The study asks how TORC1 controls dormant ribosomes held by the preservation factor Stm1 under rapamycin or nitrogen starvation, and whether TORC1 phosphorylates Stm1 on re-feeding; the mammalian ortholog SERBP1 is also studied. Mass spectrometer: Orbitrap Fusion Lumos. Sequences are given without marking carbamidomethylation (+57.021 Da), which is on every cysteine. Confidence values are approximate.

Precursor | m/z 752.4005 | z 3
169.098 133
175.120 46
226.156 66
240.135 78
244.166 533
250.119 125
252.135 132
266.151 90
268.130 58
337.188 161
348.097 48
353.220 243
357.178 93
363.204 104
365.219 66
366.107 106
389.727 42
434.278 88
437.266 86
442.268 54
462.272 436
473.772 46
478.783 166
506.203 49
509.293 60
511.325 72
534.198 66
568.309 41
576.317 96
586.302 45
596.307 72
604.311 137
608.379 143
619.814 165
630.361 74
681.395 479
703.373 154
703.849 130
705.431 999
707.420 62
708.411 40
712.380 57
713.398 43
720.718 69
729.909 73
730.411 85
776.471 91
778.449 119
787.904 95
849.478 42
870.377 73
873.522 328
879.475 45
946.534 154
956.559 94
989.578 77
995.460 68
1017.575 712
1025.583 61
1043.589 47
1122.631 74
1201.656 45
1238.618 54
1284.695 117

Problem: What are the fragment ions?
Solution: {"y2": 244.166, "y5": 511.325, "y6": 608.379, "y7": 705.431, "y7++": 353.220, "y8": 776.471, "y9": 873.522, "y9++": 437.266, "y12": 1238.618, "y12++": 619.814, "y16++": 787.904, "b4": 442.268, "b7": 681.395, "b8": 778.449, "b8++": 389.727, "b10": 946.534, "b10++": 473.772, "b11": 1017.575, "b11++": 509.293, "b13": 1201.656, "y2-H2O": 226.156, "y10-H3PO4": 956.559, "y10-H3PO4++": 478.783, "y11-H3PO4": 1043.589, "b14-H3PO4": 1284.695, "a11": 989.578, "internal-PA": 169.098, "internal-PAA": 240.135, "internal-APP": 266.151, "internal-PAAP": 337.188, "internal-PST[Phospho]-H2O": 348.097, "internal-PAPP": 363.204, "internal-PPAV": 365.219, "internal-PST[Phospho]": 366.107, "internal-PPPAV": 462.272, "internal-PST[Phospho]PA": 534.198}

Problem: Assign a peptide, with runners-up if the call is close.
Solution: LKAEPAAPPAAPST[Phospho]PAPPPAVPK - 95%

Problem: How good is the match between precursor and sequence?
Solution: Compared with the calculated m/z (752.3994), the error amounts to +1.5 ppm.

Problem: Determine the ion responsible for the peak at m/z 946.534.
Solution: m/z 946.534 corresponds to b10, i.e. the first 10 residues (LKAEPAAPPA), charge 1+.

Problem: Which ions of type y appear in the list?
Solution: y2, y5, y6, y7, y8, y9, y12 and y16.

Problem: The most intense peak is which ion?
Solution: m/z 705.431 is labelled y7, which refers to the last 7 residues (PPPAVPK), charge 1+.